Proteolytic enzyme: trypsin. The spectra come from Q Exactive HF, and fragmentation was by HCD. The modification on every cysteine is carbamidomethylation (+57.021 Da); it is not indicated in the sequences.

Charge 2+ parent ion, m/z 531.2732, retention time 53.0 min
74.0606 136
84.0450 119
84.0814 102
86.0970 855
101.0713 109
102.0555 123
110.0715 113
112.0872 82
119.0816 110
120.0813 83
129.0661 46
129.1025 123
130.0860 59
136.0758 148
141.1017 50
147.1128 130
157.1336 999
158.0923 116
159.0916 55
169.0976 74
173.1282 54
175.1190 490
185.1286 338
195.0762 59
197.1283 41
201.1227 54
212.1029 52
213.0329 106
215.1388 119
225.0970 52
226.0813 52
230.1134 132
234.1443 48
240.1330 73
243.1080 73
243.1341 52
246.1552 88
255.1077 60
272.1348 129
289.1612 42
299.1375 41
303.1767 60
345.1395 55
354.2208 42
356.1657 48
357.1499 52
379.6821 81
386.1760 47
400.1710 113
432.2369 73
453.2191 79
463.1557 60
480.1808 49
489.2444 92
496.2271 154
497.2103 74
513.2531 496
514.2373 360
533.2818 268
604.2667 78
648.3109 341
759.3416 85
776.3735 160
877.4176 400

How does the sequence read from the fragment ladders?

Precursor m/z 531.2732 at 2+ works out to 1060.532 Da neutral mass.

y ions read from the C-terminal end; the starting point is water plus a proton (19.018):
y1 175.1190: +156.1012 = R
y2 246.1552: +71.0362 = A
y3 432.2369: +186.0817 = W
y4 533.2818: +101.0449 = T
y5 648.3109: +115.0291 = D
y6 776.3735: +128.0626 = Q
y7 877.4176: +101.0441 = T
Delta mass, final y ion to intact peptide (MH+): 184.12 = a gap (could be A + L/I, in either order)

These steps get as far as {184.12}TQDTWAR, leaving the gaps open.

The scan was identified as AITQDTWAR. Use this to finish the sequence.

AI accounts for the 184.12 gap (calc. 184.121).
Calculated mass 1060.530 Da; observed 1060.532 Da.

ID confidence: very high, 99%
Matched peaks: 157.1336: a2 | 86.0970: imm. L/I | 175.1190: y1 | 877.4176: y7 | 648.3109: y5 | 185.1286: b2 | 533.2818: y4 | 776.3735: y6 | 74.0606: imm. T | 230.1134: int. TQ | 84.0450: imm. Q-NH3 | 215.1388: int. IT | 158.0923: y1-NH3 | 101.0713: imm. Q | 246.1552: y2 | 759.3416: y6-NH3 | 112.0872: imm. R-NH3 | 379.6821: y6-H2O²⁺ | 432.2369: y3 | 159.0916: imm. W | 345.1395: int. TQD | 212.1029: int. TQ-H2O | 197.1283: int. IT-H2O